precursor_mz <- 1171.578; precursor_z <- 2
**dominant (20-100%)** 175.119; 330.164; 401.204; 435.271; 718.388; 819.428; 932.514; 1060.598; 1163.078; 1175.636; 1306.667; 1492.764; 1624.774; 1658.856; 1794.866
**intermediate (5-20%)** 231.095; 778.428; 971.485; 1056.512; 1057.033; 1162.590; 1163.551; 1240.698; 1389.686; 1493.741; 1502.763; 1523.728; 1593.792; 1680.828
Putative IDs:
- TEVAFNSTWMDKLTPADFIR (prob. 0.99)
Explained intensity: 86%
Species: Pseudomonas putida
Observed mass: 2341.141 Da
Stretches of unproven order: T1-E2, P15-D17, F18-I19
Ion assignments: 175.119 is y1+; 231.095 is b2+; 330.164 is b3+; 401.204 is b4+; 435.271 is y3+; 718.388 is y6+; 819.428 is y7+; 932.514 is y8+; 971.485 is y16++; 1056.512 is y18++; 1060.598 is y9+; 1162.590 is prec-H2O++; 1163.078 is prec-NH3++; 1175.636 is y10+; 1306.667 is y11+; 1492.764 is y12+; 1523.728 is b13+; 1593.792 is y13+; 1624.774 is b14+; 1680.828 is y14+; 1794.866 is y15+

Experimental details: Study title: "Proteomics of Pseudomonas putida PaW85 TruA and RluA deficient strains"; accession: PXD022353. Taxonomy: Pseudomonas putida KT2440. Digestion: trypsin. MS instrument: LTQ Orbitrap XL.